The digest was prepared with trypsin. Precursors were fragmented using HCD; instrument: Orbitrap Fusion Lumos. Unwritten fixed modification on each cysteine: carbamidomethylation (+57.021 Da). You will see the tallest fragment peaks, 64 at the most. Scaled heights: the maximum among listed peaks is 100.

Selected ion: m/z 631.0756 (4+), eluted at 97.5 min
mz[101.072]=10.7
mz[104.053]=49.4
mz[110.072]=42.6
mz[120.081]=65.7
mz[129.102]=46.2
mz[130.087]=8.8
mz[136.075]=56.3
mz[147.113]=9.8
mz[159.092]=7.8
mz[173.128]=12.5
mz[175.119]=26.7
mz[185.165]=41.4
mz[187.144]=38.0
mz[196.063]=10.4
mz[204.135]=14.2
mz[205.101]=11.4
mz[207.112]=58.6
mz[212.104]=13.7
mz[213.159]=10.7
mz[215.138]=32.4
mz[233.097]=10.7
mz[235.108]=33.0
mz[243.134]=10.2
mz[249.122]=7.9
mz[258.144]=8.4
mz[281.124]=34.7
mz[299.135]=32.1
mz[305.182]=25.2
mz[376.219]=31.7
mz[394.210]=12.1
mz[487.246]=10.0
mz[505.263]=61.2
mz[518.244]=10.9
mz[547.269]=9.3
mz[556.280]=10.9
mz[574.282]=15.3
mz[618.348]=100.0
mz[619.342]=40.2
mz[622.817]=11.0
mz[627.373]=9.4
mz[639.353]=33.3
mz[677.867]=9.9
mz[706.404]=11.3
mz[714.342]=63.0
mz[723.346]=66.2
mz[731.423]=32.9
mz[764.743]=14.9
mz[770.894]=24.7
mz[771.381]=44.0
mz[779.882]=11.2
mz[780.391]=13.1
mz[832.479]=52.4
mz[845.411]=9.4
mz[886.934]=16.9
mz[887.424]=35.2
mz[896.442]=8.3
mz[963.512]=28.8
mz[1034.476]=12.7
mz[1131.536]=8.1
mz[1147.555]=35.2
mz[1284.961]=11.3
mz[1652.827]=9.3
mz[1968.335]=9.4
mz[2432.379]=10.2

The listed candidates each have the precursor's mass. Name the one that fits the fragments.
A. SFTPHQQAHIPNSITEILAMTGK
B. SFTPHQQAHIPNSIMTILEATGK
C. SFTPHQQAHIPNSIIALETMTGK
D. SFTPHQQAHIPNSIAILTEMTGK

Answer: B (SFTPHQQAHIPNSIMTILEATGK).

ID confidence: confident, 99%
Peak labels:
ion	m/z
y1 +K	147.113
y2 +G	204.135
y3 +T	305.182
y4 +A	376.219
y5 +E	505.263
y6 +L	618.348
y7 +I	731.423
y8 +T	832.479
y9 +M	963.512
y12++ +NSI	639.353
b2 +SF	235.108
b9	1034.476
b10 +I	1147.555
b10++	574.282
b11++ +P	622.817
b13++ +NS	723.346
b14++ +I	779.882
b15++ +M	845.411
y1-H2O	129.102
y1-NH3	130.087
y5-H2O	487.246
b13-H2O++	714.342
b14-H2O++	770.894
b14-NH3++	771.381
b16-H2O++	886.934
b16-NH3++	887.424
a2	207.112
internal-TI-CO	187.144
internal-MT-CO	205.101
internal-PN	212.104
internal-TI	215.138
internal-MT	233.097
internal-LE	243.134
internal-FT	249.122
internal-PNS-H2O	281.124
internal-PNS	299.135
immonium Q	101.072
immonium M	104.053
immonium H	110.072
immonium F	120.081